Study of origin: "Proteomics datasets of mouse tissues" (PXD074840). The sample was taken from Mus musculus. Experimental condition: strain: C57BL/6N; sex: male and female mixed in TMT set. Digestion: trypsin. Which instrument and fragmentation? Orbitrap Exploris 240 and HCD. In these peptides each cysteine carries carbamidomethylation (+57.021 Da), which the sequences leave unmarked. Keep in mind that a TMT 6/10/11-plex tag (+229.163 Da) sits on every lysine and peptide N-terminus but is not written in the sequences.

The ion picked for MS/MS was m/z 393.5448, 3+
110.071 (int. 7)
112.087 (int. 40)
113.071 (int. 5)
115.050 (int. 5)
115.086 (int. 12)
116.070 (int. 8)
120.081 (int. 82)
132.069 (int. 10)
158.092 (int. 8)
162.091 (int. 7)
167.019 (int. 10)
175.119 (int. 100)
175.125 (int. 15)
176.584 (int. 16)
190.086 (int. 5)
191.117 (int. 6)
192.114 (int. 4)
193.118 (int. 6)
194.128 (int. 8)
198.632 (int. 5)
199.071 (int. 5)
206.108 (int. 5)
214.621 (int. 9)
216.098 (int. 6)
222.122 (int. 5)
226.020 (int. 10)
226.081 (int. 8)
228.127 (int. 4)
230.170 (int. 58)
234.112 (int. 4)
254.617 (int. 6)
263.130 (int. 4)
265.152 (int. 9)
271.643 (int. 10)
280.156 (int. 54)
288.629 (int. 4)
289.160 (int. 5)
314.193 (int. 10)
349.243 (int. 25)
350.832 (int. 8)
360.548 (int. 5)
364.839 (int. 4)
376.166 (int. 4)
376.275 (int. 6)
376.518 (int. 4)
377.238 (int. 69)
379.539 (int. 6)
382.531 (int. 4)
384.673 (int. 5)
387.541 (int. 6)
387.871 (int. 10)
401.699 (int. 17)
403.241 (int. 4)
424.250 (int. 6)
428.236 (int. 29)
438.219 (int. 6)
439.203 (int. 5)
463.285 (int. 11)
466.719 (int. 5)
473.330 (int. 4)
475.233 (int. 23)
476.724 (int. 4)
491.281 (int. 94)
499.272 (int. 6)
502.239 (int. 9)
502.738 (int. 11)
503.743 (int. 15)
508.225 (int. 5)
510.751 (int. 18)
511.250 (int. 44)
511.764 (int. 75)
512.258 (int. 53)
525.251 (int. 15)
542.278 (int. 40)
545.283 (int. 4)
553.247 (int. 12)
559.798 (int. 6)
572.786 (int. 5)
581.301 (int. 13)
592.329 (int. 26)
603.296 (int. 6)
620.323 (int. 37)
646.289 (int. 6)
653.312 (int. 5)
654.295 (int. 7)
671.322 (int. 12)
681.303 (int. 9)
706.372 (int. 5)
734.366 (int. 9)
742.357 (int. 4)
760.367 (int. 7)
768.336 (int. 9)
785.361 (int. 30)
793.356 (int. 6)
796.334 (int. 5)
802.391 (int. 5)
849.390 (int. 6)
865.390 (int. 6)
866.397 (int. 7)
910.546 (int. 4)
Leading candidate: FNENNRR (highly likely)
Molecular formula: C46[13C]4H80N17[15N]O15; Theoretical neutral mass: 1177.6155 Da; Matched intensity: 54%; Backbone bonds with an ion: 5 of 6; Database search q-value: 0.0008; Protein match: Galectin-3 (Lgals3, P16110); Position in protein: 177-183; Observed mass: 1177.613 Da
Peak assignments:
* 112.087 = immonium R-NH3
* 120.081 = immonium F
* 158.092 = y1-NH3
* 175.119 = y1
* 214.621 = y3-NH3++
* 230.170 = intact tag
* 271.643 = y4-NH3++
* 280.156 = y4++
* 314.193 = y2-NH3
* 349.243 = a1
* 377.238 = b1
* 387.541 = precursor-H2O+++
* 387.871 = precursor-NH3+++
* 401.699 = y6++
* 428.236 = y3-NH3
* 463.285 = a2
* 491.281 = b2
* 542.278 = y4-NH3
* 592.329 = a3
* 603.296 = b3-NH3
* 620.323 = b3
* 671.322 = y5-NH3
* 706.372 = a4
* 734.366 = b4
* 785.361 = y6-NH3
* 802.391 = y6